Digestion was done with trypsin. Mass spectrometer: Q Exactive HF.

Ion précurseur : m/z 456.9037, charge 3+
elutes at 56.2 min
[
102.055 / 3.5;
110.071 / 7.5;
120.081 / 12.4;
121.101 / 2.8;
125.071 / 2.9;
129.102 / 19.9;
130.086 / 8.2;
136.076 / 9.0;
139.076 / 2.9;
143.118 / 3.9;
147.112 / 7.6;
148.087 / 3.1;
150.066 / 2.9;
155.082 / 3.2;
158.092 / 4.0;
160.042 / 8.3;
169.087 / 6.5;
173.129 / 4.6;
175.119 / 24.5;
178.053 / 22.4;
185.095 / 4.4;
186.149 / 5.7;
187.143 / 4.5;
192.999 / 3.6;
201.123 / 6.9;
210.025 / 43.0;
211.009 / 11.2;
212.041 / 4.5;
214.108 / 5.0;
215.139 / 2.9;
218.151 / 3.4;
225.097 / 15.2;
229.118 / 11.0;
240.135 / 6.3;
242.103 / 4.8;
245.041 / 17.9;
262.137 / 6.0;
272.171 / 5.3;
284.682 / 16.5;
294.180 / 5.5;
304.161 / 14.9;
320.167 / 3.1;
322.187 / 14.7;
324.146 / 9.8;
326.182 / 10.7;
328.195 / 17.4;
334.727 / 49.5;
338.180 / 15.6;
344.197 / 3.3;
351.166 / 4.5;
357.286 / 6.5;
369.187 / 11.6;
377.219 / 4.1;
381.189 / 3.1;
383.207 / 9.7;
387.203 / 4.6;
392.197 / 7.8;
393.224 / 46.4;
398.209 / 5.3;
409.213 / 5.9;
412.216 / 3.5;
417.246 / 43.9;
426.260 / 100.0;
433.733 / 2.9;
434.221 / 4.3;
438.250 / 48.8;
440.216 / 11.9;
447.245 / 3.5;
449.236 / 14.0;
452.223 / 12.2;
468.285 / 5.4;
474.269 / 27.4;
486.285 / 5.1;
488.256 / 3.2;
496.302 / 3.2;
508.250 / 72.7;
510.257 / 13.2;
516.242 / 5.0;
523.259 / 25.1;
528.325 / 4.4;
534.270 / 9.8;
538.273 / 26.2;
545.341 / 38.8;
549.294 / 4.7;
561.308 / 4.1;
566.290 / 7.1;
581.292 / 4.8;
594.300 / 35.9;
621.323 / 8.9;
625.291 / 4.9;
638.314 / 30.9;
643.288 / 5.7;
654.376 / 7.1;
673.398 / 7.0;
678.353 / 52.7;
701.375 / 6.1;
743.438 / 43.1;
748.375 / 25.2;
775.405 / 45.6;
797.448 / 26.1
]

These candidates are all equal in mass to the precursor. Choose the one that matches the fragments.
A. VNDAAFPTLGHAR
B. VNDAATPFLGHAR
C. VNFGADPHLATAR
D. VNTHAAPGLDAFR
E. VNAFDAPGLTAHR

Candidate D.

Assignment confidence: almost certain, 99%
Fragment assignments: y1 175.119 | y2 322.187 | y3 393.224 | y4 508.250 | y6 678.353 | y7 775.405 | b4 452.223 | b5 523.259 | b5²⁺ 262.137 | b6 594.300 | b8 748.375 | y1-NH3 158.092 | b4-H2O 434.221 | internal AAP 240.135 | internal THAA 381.189 | immonium H 110.071 | immonium F 120.081